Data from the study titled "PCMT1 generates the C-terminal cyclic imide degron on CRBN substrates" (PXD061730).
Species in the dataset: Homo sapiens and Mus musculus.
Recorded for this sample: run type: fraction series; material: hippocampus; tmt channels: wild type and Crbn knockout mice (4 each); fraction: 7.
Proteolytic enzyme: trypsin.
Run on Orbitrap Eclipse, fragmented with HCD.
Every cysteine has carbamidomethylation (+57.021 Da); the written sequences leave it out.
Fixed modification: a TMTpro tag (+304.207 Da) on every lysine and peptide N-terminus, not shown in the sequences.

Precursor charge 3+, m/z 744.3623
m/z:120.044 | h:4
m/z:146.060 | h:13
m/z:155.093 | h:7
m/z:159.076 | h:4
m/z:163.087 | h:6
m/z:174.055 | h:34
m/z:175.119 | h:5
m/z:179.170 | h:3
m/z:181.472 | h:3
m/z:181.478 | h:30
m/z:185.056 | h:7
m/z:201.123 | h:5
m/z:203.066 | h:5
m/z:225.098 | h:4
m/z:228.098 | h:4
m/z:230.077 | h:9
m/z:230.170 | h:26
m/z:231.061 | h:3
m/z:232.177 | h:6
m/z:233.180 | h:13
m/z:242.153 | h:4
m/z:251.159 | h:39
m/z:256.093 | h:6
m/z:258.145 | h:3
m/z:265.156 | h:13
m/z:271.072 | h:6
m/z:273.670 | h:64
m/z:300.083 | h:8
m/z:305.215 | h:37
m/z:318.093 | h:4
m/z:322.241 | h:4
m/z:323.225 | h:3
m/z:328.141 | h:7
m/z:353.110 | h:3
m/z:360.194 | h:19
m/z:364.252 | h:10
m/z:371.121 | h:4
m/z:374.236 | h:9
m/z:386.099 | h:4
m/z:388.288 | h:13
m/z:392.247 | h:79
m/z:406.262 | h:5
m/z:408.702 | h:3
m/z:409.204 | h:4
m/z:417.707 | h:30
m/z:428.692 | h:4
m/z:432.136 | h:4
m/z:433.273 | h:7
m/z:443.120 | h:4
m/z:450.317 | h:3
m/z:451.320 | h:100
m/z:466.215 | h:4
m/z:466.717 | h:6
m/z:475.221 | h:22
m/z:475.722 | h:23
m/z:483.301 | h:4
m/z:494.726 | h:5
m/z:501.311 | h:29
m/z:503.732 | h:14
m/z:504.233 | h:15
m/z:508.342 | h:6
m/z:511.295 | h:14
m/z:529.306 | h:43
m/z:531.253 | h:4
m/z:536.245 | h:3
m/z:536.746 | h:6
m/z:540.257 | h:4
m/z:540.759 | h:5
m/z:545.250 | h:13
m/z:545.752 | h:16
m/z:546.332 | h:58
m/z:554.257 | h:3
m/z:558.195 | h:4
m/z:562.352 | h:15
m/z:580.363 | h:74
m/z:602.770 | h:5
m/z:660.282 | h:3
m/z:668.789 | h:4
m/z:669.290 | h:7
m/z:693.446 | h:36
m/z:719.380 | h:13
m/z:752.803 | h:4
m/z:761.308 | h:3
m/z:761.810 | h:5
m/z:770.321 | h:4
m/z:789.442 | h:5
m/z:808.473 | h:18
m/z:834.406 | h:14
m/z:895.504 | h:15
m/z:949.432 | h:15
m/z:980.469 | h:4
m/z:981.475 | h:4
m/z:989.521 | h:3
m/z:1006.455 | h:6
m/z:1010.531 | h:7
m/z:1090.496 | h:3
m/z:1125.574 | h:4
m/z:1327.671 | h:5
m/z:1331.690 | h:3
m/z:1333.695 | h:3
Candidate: SHW[+3.9949]DDGTNDSDLEK
Probability: 90%
PTMs: oxidation to kynurenine on W3
Explained intensity: 61%
Bond coverage: 13 of 13
Source protein: Microtubule-associated protein 1A (Map1a, Q9QYR6)
Measured neutral mass: 2230.065 Da
Explained peaks:
451.320,y1
392.247,b1
580.363,y2
529.306,b2
305.215,cleaved tag
693.446,y3
417.707,b4++
501.311,a2
475.722,b5++ isotope
475.221,b5++
360.194,b3++
808.473,y4
545.752,b7-H2O++ isotope
562.352,y2-H2O
504.233,b6++ isotope
895.504,y5
949.432,b5
834.406,b4
503.732,b6++
511.295,b2-H2O
719.380,b3
545.250,b7-H2O++
265.156,b2++
364.252,a1
230.077,internal-ND
300.083,internal-DSD-H2O
185.056,internal-DS-H2O
1010.531,y6
328.141,internal-HW[+3.9949]
1006.455,b6
494.726,b6-H2O++
203.066,internal-DS
761.810,b11-NH3++ isotope
466.215,b5-H2O++
668.789,b9++
318.093,internal-DSD
432.136,internal-NDSD
159.076,internal-GT
558.195,internal-HW[+3.9949]DD
761.308,b11-NH3++
660.282,b9-NH3++
554.257,b7++
231.061,internal-DD
408.702,b4-H2O++